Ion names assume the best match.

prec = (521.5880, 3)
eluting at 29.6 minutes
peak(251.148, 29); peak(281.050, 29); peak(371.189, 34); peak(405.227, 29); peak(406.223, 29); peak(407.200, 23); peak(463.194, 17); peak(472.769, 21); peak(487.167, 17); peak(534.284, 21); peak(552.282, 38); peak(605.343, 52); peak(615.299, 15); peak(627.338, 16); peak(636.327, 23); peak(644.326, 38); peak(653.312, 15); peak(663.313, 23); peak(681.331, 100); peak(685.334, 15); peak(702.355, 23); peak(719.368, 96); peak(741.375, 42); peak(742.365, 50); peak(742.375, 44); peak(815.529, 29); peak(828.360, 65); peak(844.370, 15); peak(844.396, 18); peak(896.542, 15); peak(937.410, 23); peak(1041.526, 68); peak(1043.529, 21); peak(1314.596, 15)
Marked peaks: y4 at 406.223, y5 at 534.284, y7 at 719.368, b2 at 251.148, b5 at 552.282, b6 at 681.331, b7 at 844.396, y7-NH3 at 702.355, b4-H2O at 405.227, b6-H2O at 663.313
Hits:
#1 HLTAEEYNAQTASK: 0.90
Elemental formula: C66H103N19O25
Mass error: +3.1 ppm
Bond coverage: 6 of 13
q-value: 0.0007
Order not shown by the fragments: H1-L2, T3-E5, N8-A9, T11-K14

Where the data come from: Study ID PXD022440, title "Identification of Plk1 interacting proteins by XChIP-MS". The sample material stems from Xenopus laevis. The study asks which chromatin-bound and nuclear proteins interact with Polo-like kinase 1 during unperturbed DNA replication in Xenopus egg extracts. Sperm nuclei replicated in extract for 15 or 60 minutes were cross-linked, their chromatin was sheared, and it was immunoprecipitated with anti-Plk1 or pre-immune control serum before shotgun proteomics. Experimental condition: material: chromatin immunoprecipitate from sperm nuclei replicated in egg extract; extract: formaldehyde cross-linked chromatin immunoprecipitation, in-gel tryptic digest. The digesting enzyme was trypsin. The data come from TripleTOF 4600.